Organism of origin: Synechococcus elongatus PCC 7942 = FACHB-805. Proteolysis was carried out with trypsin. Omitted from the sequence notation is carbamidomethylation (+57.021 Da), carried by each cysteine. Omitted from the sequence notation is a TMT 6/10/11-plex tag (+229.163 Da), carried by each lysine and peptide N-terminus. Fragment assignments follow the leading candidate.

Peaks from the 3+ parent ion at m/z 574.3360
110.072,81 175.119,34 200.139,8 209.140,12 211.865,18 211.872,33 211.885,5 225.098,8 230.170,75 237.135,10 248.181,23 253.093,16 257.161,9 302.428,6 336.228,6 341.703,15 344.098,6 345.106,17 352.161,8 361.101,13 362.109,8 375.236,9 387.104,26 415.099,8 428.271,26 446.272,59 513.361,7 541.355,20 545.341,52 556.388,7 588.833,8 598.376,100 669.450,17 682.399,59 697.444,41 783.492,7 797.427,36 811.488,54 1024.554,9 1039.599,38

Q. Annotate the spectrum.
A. y1 +R = 175.119; y3 +TV = 375.236; y4 +A = 446.272; y5 +V = 545.341; y6 +H = 682.399; y6 2+ = 341.703; y7 +D = 797.427; y9 +NI = 1024.554; b2 +PT = 428.271; b3 +L = 541.355; b4 +G = 598.376; b5 +V = 697.444; b6 +N = 811.488; b8 +ID = 1039.599; b9 2+ +H = 588.833; y2-NH3 = 257.161; a3 = 513.361; a5 = 669.450; a6 = 783.492; internal-HV-CO = 209.140; internal-DH-CO = 225.098; internal-HV = 237.135; internal-DH = 253.093; internal-DHV = 352.161; imm H = 110.072; cleaved tag = 230.170

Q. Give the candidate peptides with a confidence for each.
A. PTLGVNIDHVATVR [99%]

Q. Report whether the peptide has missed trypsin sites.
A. No.

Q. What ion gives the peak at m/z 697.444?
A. The peak at m/z 697.444 is the ion b5, which here means the first 5 residues (PTLGV), charge 1+.